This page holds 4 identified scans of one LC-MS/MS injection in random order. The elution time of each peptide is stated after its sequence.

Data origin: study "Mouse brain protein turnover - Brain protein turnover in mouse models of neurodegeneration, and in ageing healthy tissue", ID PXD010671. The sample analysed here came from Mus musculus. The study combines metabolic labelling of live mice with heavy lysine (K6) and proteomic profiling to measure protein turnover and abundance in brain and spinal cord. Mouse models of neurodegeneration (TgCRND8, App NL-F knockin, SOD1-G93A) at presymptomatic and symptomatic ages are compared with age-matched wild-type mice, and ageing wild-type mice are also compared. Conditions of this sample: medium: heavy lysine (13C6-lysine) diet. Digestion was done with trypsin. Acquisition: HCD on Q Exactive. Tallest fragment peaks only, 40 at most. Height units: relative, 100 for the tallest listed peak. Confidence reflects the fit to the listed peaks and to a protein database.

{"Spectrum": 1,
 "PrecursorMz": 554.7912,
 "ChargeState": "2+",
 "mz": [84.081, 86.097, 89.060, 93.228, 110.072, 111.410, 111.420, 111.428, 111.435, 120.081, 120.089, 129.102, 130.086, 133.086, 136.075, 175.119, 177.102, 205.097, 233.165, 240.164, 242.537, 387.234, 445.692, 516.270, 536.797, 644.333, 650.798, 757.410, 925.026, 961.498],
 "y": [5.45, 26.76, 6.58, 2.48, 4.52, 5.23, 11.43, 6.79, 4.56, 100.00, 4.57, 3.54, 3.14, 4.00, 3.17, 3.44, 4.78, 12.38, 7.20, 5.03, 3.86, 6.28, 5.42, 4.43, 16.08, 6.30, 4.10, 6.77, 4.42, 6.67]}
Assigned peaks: {"y2": 240.164, "y3": 387.234, "y4": 516.270, "y5": 644.333, "y6": 757.410, "y8": 961.498, "b2": 205.097, "a2": 177.102, "imm L/I": 86.097, "imm F": 120.081}
Proposed peptides:
* FGFLQEFSK[Label:13C(6)] (99%)
RT: 57.7 min

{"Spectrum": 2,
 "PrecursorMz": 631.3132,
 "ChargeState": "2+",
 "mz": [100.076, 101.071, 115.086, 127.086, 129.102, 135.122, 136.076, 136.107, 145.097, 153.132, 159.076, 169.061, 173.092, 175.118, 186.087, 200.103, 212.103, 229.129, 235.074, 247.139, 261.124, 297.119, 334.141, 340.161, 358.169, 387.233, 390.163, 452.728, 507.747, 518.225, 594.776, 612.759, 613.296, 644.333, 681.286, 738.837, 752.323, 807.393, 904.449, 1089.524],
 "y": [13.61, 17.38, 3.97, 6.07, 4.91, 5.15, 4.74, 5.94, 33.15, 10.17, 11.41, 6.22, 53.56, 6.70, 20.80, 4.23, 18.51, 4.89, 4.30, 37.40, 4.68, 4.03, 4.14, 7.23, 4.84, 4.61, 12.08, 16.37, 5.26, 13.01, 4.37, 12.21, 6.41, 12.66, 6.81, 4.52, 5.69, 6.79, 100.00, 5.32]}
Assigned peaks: {"y1": 153.132, "y3": 387.233, "y5": 644.333, "y6": 807.393, "y7": 904.449, "y7^2+": 452.728, "y9": 1089.524, "b2": 173.092, "b4": 358.169, "y1-H2O": 135.122, "y1-NH3": 136.107, "y8-H2O^2+": 507.747, "b3-H2O": 212.103, "b4-H2O": 340.161, "a2": 145.097, "internal-TG": 159.076, "internal-GQ": 186.087, "internal-PY": 261.124, "internal-PYE": 390.163, "internal-QPYE": 518.225, "internal-PYEQY": 681.286, "internal-PYEQYA": 752.323, "imm Q": 101.071, "imm Y": 136.076}
Proposed peptides:
* ATGQPYEQYAK[Label:13C(6)] (99%)
RT: 31.8 min

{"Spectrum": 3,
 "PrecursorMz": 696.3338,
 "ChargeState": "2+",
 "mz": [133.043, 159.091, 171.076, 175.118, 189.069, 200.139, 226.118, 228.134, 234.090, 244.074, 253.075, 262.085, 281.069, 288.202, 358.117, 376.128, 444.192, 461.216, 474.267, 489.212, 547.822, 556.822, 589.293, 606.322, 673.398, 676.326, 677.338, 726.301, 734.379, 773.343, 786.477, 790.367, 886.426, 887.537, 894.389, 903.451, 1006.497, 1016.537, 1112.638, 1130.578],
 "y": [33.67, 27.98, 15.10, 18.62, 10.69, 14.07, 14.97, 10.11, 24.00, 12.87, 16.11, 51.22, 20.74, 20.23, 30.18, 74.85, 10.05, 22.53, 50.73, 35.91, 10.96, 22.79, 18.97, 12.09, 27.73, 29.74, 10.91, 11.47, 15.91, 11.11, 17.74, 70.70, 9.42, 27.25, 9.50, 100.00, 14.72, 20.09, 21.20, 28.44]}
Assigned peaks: {"y1": 175.118, "y2": 288.202, "y4": 474.267, "y5": 589.293, "y6": 676.326, "y7": 790.367, "y8": 903.451, "y9": 1016.537, "y10": 1130.578, "b2": 262.085, "b3": 376.128, "b4": 489.212, "y7-NH3": 773.343, "y8-NH3": 886.426, "b2-H2O": 244.074, "b3-H2O": 358.117, "a1": 133.043, "a2": 234.090, "a4": 461.216, "internal-NI-CO": 200.139, "internal-NI": 228.134}
Proposed peptides:
* C[Carbamidomethyl]TNILNSN[Deamidated]GELR (99%)
RT: 39.7 min

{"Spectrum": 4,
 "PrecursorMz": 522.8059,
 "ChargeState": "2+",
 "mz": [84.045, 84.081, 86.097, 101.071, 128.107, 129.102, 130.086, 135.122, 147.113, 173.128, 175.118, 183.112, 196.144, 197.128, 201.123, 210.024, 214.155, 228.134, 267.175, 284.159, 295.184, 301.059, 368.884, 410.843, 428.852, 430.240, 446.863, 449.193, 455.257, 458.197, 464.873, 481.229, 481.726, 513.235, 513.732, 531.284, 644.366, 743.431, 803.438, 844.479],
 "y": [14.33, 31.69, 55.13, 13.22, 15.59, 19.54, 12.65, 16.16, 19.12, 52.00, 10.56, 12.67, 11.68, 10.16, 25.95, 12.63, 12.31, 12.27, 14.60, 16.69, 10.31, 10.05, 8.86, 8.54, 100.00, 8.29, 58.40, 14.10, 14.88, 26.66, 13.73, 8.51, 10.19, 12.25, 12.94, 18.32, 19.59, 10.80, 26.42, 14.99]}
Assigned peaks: {"y2": 267.175, "y3": 430.240, "y4": 531.284, "y5": 644.366, "y6": 743.431, "y7": 844.479, "b2": 201.123, "y1-H2O": 135.122, "b2-H2O": 183.112, "b3-H2O": 284.159, "a2": 173.128, "imm L/I": 86.097}
Proposed peptides:
* VTTVITYNK[Label:13C(6)] (99%)
RT: 32.1 min